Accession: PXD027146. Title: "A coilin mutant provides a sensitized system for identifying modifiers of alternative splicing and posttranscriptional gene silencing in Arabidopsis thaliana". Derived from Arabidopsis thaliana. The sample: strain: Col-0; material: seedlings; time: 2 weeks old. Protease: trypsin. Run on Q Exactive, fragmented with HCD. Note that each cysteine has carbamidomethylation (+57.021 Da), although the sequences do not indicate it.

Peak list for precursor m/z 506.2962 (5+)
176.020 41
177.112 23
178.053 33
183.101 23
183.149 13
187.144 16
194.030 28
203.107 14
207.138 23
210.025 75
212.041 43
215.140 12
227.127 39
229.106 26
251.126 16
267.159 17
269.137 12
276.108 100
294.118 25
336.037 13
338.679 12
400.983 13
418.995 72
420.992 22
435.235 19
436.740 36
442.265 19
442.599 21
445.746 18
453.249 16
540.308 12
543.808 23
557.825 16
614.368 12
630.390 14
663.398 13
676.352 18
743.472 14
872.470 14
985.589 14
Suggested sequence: LTPGRHVELTVPLEELIDRLVK
Confidence: probable, 90%
Chemical formula: C114H195N31O33
Matched intensity: 25%
Backbone bonds with an ion: 8 of 21
Measured neutral mass: 2526.445 Da
Order taken from the database: L1-T2, P3-E8, L9-V11, E15-L16, D18-K22
Fragment annotation: {"a2": 187.144, "b2": 215.140, "b8-H2O²⁺": 436.740, "y11³⁺": 442.265, "y11³⁺ isotope": 442.599, "b8²⁺": 445.746, "b10-H2O²⁺": 543.808, "y9²⁺": 557.825, "y10²⁺": 614.368, "y5": 630.390, "int. PGRHVE": 676.352, "y6": 743.472, "b8-H2O": 872.470, "y8": 985.589}